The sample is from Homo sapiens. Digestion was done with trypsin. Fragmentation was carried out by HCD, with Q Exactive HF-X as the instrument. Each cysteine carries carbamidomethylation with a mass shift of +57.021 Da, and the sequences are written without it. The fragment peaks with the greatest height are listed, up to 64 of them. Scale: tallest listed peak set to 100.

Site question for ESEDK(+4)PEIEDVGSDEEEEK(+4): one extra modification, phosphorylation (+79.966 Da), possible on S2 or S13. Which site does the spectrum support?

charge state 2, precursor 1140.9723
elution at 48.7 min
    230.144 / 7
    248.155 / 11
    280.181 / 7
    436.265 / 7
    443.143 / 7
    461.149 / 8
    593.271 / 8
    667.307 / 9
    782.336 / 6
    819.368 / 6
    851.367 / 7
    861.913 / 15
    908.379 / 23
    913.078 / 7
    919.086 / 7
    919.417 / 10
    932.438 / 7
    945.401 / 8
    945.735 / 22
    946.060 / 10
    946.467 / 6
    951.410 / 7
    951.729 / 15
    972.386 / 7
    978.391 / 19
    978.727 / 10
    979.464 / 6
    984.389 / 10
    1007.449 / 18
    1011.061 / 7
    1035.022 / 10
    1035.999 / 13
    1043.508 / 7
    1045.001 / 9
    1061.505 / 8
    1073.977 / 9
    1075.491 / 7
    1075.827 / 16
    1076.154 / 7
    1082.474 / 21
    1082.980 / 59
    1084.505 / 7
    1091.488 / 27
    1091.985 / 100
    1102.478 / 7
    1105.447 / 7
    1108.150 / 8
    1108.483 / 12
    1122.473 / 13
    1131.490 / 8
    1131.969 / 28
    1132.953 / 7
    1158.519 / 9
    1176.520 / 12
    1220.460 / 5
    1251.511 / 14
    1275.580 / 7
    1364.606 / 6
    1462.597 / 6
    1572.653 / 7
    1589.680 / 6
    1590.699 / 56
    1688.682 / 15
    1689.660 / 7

b5 at 593.271, b10 at 1176.520 and y14 at 1688.682 will fit S13 but will not fit S2. The modification lies on S13, hence ESEDK(+4)PEIEDVGS(ph)DEEEEK(+4).

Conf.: secure
Peak identities: int. DK(+4) (248.155), y2 (280.181), b4-H2O (443.143), b4 (461.149), b5 (593.271), y5 (667.307), y6 (782.336), b7 (819.368), y7-H3PO4 (851.367), y15-H3PO4++ (861.913), y8-H3PO4 (908.379), y16-H3PO4++ (919.417), b8 (932.438), y9-H3PO4 (1007.449), b9 (1061.505), parent-H3PO4++ (1091.985), y10-H3PO4 (1122.473), parent-H2O++ (1131.969), b10-H2O (1158.519), b10 (1176.520), y10 (1220.460), y11-H3PO4 (1251.511), b11 (1275.580), y12-H3PO4 (1364.606), y12 (1462.597), y14-H3PO4 (1590.699), y14 (1688.682)